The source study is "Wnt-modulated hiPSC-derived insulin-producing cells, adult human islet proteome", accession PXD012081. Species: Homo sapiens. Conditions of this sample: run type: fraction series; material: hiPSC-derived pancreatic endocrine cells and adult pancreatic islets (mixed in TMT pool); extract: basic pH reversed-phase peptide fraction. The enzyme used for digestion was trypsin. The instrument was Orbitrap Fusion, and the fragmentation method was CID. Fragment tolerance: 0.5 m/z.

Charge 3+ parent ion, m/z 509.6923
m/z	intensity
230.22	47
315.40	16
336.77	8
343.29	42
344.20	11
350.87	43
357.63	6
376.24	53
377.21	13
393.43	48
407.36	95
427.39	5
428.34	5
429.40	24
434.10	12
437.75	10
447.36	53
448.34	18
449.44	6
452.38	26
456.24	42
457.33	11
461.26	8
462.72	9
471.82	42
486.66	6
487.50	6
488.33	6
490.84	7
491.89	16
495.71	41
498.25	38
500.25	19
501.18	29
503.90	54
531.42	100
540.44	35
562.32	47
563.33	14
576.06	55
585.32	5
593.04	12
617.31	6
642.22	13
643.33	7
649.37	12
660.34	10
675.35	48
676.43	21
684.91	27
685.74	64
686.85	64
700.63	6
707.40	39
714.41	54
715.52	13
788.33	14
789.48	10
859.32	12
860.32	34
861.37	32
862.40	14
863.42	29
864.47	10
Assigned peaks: 376.24 y1 +K[TMT6plex]; 447.36 y2 +A; 617.31 y4 +IG; 714.41 y5 +P; 357.63 y5++; 593.04 y7++ +K[TMT6plex]I; 343.29 b1 +[TMT6plex]-L; 700.63 b2 +K[TMT6plex]; 350.87 b2++; 407.36 b3++ +I; 456.24 b4++ +P; 503.90 parent-H2O+++; 377.21 y1 13C; 448.34 y2 13C; 715.52 y5 13C
Potential peptides:
1. [TMT6plex]-LK[TMT6plex]IPIGAK[TMT6plex] (confidence 0.98)
Formula: C64[13C]12H134N13[15N]3O15
Monoisotopic mass: 1526.0528 Da
Bond coverage: 6 of 7
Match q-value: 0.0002
Protein match: F-box only protein 38 (FBXO38, Q6PIJ6)
Taxon: Homo sapiens